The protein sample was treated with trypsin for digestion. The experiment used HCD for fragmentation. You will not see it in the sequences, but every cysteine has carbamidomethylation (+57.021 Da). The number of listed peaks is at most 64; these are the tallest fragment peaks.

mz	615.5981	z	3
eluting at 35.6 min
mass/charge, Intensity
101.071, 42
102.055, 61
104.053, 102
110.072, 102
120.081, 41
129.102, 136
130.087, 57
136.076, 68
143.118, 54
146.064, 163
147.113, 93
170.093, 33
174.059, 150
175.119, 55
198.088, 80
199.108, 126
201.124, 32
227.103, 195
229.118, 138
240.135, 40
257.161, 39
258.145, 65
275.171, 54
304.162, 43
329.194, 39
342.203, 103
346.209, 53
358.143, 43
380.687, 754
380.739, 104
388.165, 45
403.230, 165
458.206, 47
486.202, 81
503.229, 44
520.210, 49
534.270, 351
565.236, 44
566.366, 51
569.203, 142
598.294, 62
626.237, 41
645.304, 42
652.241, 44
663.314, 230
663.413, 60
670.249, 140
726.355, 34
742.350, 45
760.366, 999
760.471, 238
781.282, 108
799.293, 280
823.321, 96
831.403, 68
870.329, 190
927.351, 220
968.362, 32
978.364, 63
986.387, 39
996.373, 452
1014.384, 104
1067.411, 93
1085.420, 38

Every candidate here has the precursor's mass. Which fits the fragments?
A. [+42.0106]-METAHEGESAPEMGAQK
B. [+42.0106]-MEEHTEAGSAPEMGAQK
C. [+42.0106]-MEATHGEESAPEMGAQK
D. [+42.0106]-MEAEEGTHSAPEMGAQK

[+42.0106]-MEEHTEAGSAPEMGAQK, labeled B. Matching the b and y ions to the spectrum gives 13 for A, 17 for B, 13 for C and 13 for D.

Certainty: secure
Fragment annotation: 101.07 (Q immonium), 102.06 (E immonium), 104.05 (M immonium), 110.07 (H immonium), 129.10 (y1-18), 130.09 (y1-17), 146.06 (a1), 147.11 (y1), 174.06 (b1), 199.11 (internal-PE-28), 227.10 (internal-PE), 257.16 (y2-18), 258.15 (y2-17), 275.17 (y2), 346.21 (y3), 358.14 (internal-PEM), 380.69 (y7^2), 388.17 (internal-MGAQ), 403.23 (y4), 486.20 (internal-PEMGA), 534.27 (y5), 569.20 (b4), 645.30 (y6-18), 652.24 (b5-18), 663.31 (y6), 670.25 (b5), 742.35 (y7-18), 760.37 (y7), 781.28 (b6-18), 799.29 (b6), 831.40 (y8), 870.33 (b7), 927.35 (b8), 986.39 (a9), 996.37 (b9-18), 1014.38 (b9), 1067.41 (b10-18), 1085.42 (b10)